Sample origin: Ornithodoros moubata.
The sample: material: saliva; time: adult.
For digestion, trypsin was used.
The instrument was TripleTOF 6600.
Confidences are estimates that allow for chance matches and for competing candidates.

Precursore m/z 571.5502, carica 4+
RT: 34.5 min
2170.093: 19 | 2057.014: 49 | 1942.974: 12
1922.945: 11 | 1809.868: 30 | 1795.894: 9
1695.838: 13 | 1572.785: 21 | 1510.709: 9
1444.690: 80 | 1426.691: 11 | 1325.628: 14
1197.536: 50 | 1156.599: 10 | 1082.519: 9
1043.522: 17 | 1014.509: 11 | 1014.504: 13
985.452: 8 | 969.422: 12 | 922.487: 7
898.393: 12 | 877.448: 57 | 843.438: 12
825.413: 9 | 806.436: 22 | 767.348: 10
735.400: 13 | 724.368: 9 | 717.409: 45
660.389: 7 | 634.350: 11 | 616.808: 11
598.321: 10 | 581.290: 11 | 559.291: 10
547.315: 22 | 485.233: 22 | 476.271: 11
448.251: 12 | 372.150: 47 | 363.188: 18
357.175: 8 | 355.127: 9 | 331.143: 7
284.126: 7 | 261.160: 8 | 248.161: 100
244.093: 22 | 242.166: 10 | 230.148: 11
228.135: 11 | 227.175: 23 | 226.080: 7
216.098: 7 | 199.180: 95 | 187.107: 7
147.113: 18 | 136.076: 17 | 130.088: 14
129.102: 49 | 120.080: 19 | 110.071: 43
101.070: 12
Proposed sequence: LLNEQLKPDAFHC(cam)GIALDTK
Chance of being right: 99%
Modifications: carbamidomethylation on C13; Molecular formula: C101H163N27O31S; Calculated mass: 2282.1729 Da; Bond coverage: 17 of 19; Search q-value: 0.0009; From protein: Pyruvate kinase (A0A1Z5L5R0); Organism: Ornithodoros moubata; Measured neutral mass: 2282.172 Da; Order not fixed by the main ion series: E4-Q5, P8-D9
Peak annotations: 147.113 y1 | 248.161 y2 | 363.188 y3 | 476.271 y4 | 547.315 y5 | 660.389 y6 | 717.409 y7 | 877.448 y8 | 1014.504 y9 | 581.290 y10++ | 616.808 y11++ | 1444.690 y13 | 1572.785 y14 | 843.438 y15++ | 1942.974 y17 | 2057.014 y18 | 2170.093 y19 | 227.175 b2 | 598.321 b5 | 129.102 y1-H2O | 130.088 y1-NH3 | 230.148 y2-H2O | 1426.691 y13-H2O | 199.180 a2 | 216.098 int NE-CO | 226.080 int NE-H2O | 228.135 int LN | 244.093 int NE | 284.126 int PDA | 331.143 int C(cam)GI | 357.175 int LNE | 372.150 int NEQ | 485.233 int LNEQ | 101.070 immonium Q | 110.071 immonium H | 120.080 immonium F